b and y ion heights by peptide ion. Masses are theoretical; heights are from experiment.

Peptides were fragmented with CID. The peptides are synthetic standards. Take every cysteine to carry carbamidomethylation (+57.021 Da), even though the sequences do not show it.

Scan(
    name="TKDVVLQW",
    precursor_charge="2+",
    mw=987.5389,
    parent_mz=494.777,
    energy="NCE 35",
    ions=[(205.097, 0.48, "y1"), (230.150, 0.08, "b2"), (333.156, 0.30, "y2"), (345.177, 0.02, "b3"), (392.732, 0.16, "b7²⁺"), (444.245, 0.31, "b4"), (446.240, 0.39, "y3"), (543.314, 0.48, "b5"), (545.308, 0.25, "y4"), (656.398, 0.38, "b6"), (759.404, 0.13, "y6"), (784.456, 1.00, "b7")]
)

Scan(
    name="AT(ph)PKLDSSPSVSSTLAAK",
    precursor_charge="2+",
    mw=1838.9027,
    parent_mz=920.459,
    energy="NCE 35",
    ions=[(503.319, 0.01, "y5"), (590.351, 0.01, "y6"), (591.290, 0.03, "b5"), (677.383, 0.03, "y7"), (706.317, 0.03, "b6"), (745.907, 0.02, "y15²⁺"), (776.451, 0.03, "y8"), (793.349, 0.02, "b7"), (794.433, 1.00, "y16²⁺"), (811.887, 0.02, "b16²⁺"), (847.406, 0.02, "b17²⁺"), (863.483, 0.08, "y9"), (880.381, 0.03, "b8"), (884.940, 0.05, "y17²⁺"), (960.536, 0.09, "y10"), (1047.568, 0.05, "y11"), (1134.600, 0.07, "y12"), (1163.534, 0.01, "b11"), (1249.627, 0.06, "y13"), (1250.566, 0.03, "b12"), (1362.711, 0.06, "y14"), (1551.730, 0.01, "b15")]
)

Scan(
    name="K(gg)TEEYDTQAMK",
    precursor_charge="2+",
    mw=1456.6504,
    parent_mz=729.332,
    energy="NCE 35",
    ions=[(278.153, 0.07, "y2"), (289.652, 0.03, "y5²⁺"), (344.193, 0.25, "b2"), (349.190, 0.17, "y3"), (383.174, 0.01, "b5²⁺"), (440.688, 0.05, "b6²⁺"), (473.235, 0.24, "b3"), (477.249, 0.12, "y4"), (555.241, 0.04, "b8²⁺"), (578.297, 0.67, "y5"), (590.759, 0.07, "b9²⁺"), (602.278, 0.20, "b4"), (608.264, 0.04, "y10²⁺"), (656.280, 0.09, "b10²⁺"), (693.324, 0.55, "y6"), (765.341, 0.32, "b5"), (856.387, 0.56, "y7"), (880.368, 0.35, "b6"), (981.416, 0.07, "b7"), (985.430, 0.56, "y8"), (1109.475, 0.13, "b8"), (1114.472, 1.00, "y9"), (1180.512, 0.20, "b9"), (1215.520, 0.26, "y10"), (1311.552, 0.20, "b10")]
)

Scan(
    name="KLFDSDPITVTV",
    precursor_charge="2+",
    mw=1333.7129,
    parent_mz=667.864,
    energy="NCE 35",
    ions=[(219.134, 0.23, "y2"), (318.202, 0.03, "y3"), (389.255, 0.02, "b3"), (419.250, 0.05, "y4"), (504.282, 0.03, "b4"), (509.266, 0.04, "b9²⁺"), (558.800, 0.17, "b10²⁺"), (591.314, 0.10, "b5"), (609.324, 1.00, "b11²⁺"), (629.387, 0.08, "y6"), (706.341, 0.11, "b6"), (744.414, 0.02, "y7"), (916.477, 0.21, "b8"), (1017.525, 0.15, "b9"), (1116.594, 0.70, "b10"), (1217.641, 0.01, "b11")]
)

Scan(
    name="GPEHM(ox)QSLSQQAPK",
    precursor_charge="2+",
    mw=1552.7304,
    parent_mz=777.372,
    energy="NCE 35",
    ions=[(244.166, 0.30, "y2"), (315.203, 0.15, "y3"), (421.183, 0.11, "b4"), (443.261, 0.07, "y4"), (568.218, 0.19, "b5"), (571.320, 0.11, "y5"), (635.814, 1.00, "y11²⁺"), (655.793, 0.07, "b12²⁺"), (658.352, 0.48, "y6"), (696.277, 0.15, "b6"), (700.335, 0.11, "y12²⁺"), (748.862, 0.07, "y13²⁺"), (771.436, 0.07, "y7"), (858.468, 0.33, "y8"), (896.393, 0.22, "b8"), (983.425, 0.11, "b9"), (986.527, 0.33, "y9"), (1111.484, 0.11, "b10"), (1133.562, 0.37, "y10"), (1239.542, 0.19, "b11"), (1270.621, 0.07, "y11"), (1310.579, 0.56, "b12")]
)

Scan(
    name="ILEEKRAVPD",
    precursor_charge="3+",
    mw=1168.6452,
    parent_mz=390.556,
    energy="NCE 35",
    ions=[(227.175, 0.13, "b2"), (231.098, 0.10, "y2"), (343.203, 0.04, "y6²⁺"), (407.725, 0.05, "y7²⁺"), (470.285, 0.13, "b8²⁺"), (472.246, 1.00, "y8²⁺"), (518.811, 0.05, "b9²⁺"), (528.788, 0.92, "y9²⁺")]
)

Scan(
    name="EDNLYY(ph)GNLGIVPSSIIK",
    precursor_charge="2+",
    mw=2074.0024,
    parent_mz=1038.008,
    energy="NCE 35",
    ions=[(359.120, 0.01, "b3"), (460.313, 0.03, "y4"), (472.204, 0.02, "b4"), (547.345, 0.01, "y5"), (599.364, 0.02, "y12²⁺"), (635.267, 0.04, "b5"), (644.398, 1.00, "y6"), (720.879, 0.01, "y13²⁺"), (743.466, 0.63, "y7"), (802.410, 0.02, "y14²⁺"), (856.550, 0.06, "y8"), (858.952, 0.03, "y15²⁺"), (878.297, 0.07, "b6"), (913.572, 0.33, "y9"), (915.974, 0.05, "y16²⁺"), (935.318, 0.03, "b7"), (973.487, 0.03, "y17²⁺"), (1026.656, 0.09, "y10"), (1049.361, 0.01, "b8"), (1140.699, 0.04, "y11"), (1162.445, 0.13, "b9"), (1197.720, 0.21, "y12"), (1219.467, 0.03, "b10"), (1332.551, 0.22, "b11"), (1431.619, 0.43, "b12"), (1440.750, 0.14, "y13"), (1603.813, 0.09, "y14")]
)

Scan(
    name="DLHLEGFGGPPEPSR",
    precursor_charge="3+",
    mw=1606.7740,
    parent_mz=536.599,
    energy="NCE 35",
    ions=[(293.153, 0.03, "y5²⁺"), (341.680, 1.00, "y6²⁺"), (359.204, 0.08, "y3"), (370.190, 0.08, "y7²⁺"), (398.701, 0.06, "y8²⁺"), (406.701, 0.02, "b7²⁺"), (435.211, 0.02, "b8²⁺"), (463.722, 0.16, "b9²⁺"), (488.246, 0.02, "y4"), (500.746, 0.02, "y10²⁺"), (512.248, 0.26, "b10²⁺"), (560.775, 0.02, "b11²⁺"), (585.299, 0.42, "y5"), (608.304, 0.01, "b5"), (625.296, 0.09, "b12²⁺"), (682.352, 0.14, "y6"), (739.373, 0.02, "y7"), (796.395, 0.03, "y8"), (812.394, 0.07, "b7"), (869.415, 0.06, "b8"), (926.437, 0.45, "b9")]
)

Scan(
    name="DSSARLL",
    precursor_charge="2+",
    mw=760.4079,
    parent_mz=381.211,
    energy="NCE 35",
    ions=[(132.102, 0.10, "y1"), (203.066, 0.40, "b2"), (245.186, 0.07, "y2"), (280.182, 0.06, "y5²⁺"), (290.098, 0.05, "b3"), (315.664, 0.04, "b6²⁺"), (323.698, 0.06, "y6²⁺"), (361.135, 0.03, "b4"), (401.287, 0.13, "y3"), (472.324, 0.34, "y4"), (517.237, 0.06, "b5"), (559.356, 1.00, "y5"), (630.321, 0.16, "b6")]
)

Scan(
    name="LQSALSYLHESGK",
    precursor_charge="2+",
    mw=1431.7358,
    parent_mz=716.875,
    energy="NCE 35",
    ions=[(242.150, 0.17, "b2"), (291.166, 0.11, "y3"), (329.182, 0.08, "b3"), (400.219, 0.07, "b4"), (417.211, 0.01, "y7²⁺"), (420.209, 0.12, "y4"), (460.727, 0.01, "y8²⁺"), (513.303, 0.06, "b5"), (517.269, 0.03, "y9²⁺"), (552.788, 0.03, "y10²⁺"), (557.268, 0.33, "y5"), (596.304, 0.51, "y11²⁺"), (600.335, 0.04, "b6"), (615.312, 0.02, "b11²⁺"), (643.822, 0.02, "b12²⁺"), (660.333, 0.16, "y12²⁺"), (670.352, 0.28, "y6"), (763.398, 0.03, "b7"), (833.415, 0.37, "y7"), (876.483, 0.04, "b8"), (920.447, 0.95, "y8"), (1013.541, 0.17, "b9"), (1033.531, 0.45, "y9"), (1104.568, 0.25, "y10"), (1142.584, 0.16, "b10"), (1191.600, 1.00, "y11"), (1229.616, 0.06, "b11"), (1286.638, 0.02, "b12")]
)

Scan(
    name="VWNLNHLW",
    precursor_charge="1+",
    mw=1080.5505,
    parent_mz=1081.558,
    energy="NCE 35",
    ions=[(455.240, 0.06, "y3"), (569.283, 0.04, "y4"), (627.325, 0.03, "b5"), (682.367, 0.02, "y5"), (764.384, 0.35, "b6"), (796.410, 0.07, "y6"), (877.468, 1.00, "b7")]
)

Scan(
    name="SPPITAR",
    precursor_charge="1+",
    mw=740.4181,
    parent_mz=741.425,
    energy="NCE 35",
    ions=[(246.156, 0.04, "y2"), (282.145, 0.17, "b3"), (347.204, 0.11, "y3"), (395.229, 0.34, "b4"), (460.288, 0.24, "y4"), (496.277, 0.26, "b5"), (557.341, 1.00, "y5"), (567.314, 0.38, "b6"), (654.393, 0.21, "y6")]
)

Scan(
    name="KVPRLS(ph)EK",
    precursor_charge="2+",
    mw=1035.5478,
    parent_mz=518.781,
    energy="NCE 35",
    ions=[(147.113, 0.04, "y1"), (228.171, 0.30, "b2"), (241.166, 0.07, "b4²⁺"), (276.155, 0.38, "y2"), (278.623, 0.04, "y4²⁺"), (297.708, 0.03, "b5²⁺"), (325.223, 0.04, "b3"), (356.673, 0.21, "y5²⁺"), (381.207, 0.04, "b6²⁺"), (405.199, 0.49, "y6²⁺"), (443.154, 0.14, "y3"), (445.728, 0.11, "b7²⁺"), (454.734, 0.34, "y7²⁺"), (481.325, 0.13, "b4"), (556.238, 0.05, "y4"), (594.409, 0.10, "b5"), (712.339, 0.44, "y5"), (761.407, 0.05, "b6"), (809.392, 1.00, "y6"), (890.450, 0.60, "b7"), (908.460, 0.23, "y7")]
)

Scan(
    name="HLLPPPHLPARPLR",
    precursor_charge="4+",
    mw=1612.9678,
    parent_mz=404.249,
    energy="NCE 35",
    ions=[(175.119, 0.05, "y1"), (204.803, 0.01, "y5³⁺"), (231.147, 0.06, "b4²⁺"), (251.150, 0.19, "b2"), (279.674, 0.12, "b5²⁺"), (306.701, 0.02, "y5²⁺"), (320.535, 0.04, "y8³⁺"), (328.200, 0.02, "b6²⁺"), (334.868, 0.01, "b9³⁺"), (352.886, 0.07, "y9³⁺"), (355.227, 0.41, "y6²⁺"), (358.547, 0.04, "b10³⁺"), (364.234, 0.22, "b3"), (385.256, 0.20, "y3"), (396.729, 0.17, "b7²⁺"), (411.769, 0.26, "y7²⁺"), (417.588, 0.42, "y11³⁺"), (453.271, 0.05, "b8²⁺"), (455.282, 0.06, "y12³⁺"), (461.287, 0.28, "b4"), (480.299, 0.54, "y8²⁺"), (492.977, 0.05, "y13³⁺"), (501.798, 0.02, "b9²⁺"), (528.825, 1.00, "y9²⁺"), (537.316, 0.01, "b10²⁺"), (541.357, 0.02, "y4"), (558.340, 0.03, "b5"), (577.351, 0.41, "y10²⁺"), (625.878, 0.12, "y11²⁺"), (655.393, 0.05, "b6"), (709.447, 0.03, "y6")]
)